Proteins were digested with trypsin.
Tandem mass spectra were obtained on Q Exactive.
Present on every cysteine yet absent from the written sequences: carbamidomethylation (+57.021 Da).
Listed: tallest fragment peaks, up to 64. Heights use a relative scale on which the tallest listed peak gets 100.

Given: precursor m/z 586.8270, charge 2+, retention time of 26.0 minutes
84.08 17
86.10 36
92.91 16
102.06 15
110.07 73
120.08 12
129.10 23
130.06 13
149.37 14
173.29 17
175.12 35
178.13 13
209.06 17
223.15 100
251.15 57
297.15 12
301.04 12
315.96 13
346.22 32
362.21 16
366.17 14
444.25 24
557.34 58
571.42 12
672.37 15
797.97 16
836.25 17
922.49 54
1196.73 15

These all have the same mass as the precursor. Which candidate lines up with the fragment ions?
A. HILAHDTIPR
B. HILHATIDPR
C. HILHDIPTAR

(C)

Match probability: 99%
Peak assignments: {"86.10": "immonium L/I", "110.07": "immonium H", "175.12": "y1", "223.15": "a2", "251.15": "b2", "346.22": "b3-H2O", "366.17": "internal LHD", "444.25": "y4", "557.34": "y5", "672.37": "y6", "922.49": "y8"}